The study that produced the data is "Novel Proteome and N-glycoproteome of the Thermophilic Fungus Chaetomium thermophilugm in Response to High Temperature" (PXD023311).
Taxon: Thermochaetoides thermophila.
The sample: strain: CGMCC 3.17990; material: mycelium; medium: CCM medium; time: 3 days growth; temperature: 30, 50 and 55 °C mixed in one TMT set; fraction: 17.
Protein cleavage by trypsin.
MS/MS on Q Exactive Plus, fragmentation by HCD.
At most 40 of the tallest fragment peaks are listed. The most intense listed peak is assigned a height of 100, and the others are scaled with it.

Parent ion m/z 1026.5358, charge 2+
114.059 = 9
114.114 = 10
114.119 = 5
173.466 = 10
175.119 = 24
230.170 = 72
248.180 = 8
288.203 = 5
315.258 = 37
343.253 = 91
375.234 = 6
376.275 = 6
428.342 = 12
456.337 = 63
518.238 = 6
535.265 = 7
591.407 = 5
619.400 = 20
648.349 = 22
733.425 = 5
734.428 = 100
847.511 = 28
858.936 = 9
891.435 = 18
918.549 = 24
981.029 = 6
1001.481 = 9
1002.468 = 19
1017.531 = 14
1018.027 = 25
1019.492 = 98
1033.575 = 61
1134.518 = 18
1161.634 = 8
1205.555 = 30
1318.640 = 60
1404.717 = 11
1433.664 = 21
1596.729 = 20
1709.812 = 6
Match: [TMT6plex]-LIYDLADQGGELC[Carbamidomethyl]SLR
Certainty: 99%
PTMs: a TMT 6/10/11-plex tag on the N-terminus and carbamidomethylation on C13 | Elemental formula: C86[13C]4H147N22[15N]O29S | Backbone bonds with an ion: 13 of 15 | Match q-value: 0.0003 | Protein match: Histidine--tRNA ligase, mitochondrial (CTHT_0057790, G0SCM8) | Protein's organism: Chaetomium thermophilum
Peak identities: y1 = 175.119; whole tag = 230.170; y2 = 288.203; a1 = 315.258; b1 = 343.253; y3 = 375.234; a2 = 428.342; b2 = 456.337; y4-NH3 = 518.238; y4 = 535.265; a3 = 591.407; b3 = 619.400; y5 = 648.349; b4 = 734.428; b5 = 847.511; y8 = 891.435; b6 = 918.549; y9-H2O = 1001.481; y9-NH3 = 1002.468; parent-H2O²⁺ = 1017.531; parent-NH3²⁺ = 1018.027; y9 = 1019.492; b7 = 1033.575; y10 = 1134.518; b8 = 1161.634; y11 = 1205.555; y12 = 1318.640; b11 = 1404.717; y13 = 1433.664; y14 = 1596.729; y15 = 1709.812